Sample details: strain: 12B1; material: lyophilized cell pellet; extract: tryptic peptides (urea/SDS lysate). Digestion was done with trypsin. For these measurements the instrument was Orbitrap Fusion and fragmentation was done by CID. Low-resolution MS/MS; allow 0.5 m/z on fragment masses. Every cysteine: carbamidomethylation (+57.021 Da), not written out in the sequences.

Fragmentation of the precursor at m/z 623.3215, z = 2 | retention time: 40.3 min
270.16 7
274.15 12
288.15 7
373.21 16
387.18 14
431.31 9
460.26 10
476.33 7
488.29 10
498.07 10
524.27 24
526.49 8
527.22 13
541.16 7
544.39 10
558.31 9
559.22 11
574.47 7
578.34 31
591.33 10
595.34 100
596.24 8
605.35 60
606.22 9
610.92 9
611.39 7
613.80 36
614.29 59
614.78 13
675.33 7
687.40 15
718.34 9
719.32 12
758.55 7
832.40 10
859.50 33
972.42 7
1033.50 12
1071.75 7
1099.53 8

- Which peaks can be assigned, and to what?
  b3-H2O 270.16
y2 274.15
b3 288.15
y3 373.21
b4 387.18
a5 460.26
b5 488.29
b6-H2O 541.16
y10 2+ 544.39
y5 558.31
b6 559.22
prec-H2O 2+ 614.29
y6 687.40
y7 758.55
y8 859.50
b10 972.42

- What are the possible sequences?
  ASEVTAENAVVR
Match confidence: confident

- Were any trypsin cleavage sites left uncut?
  None.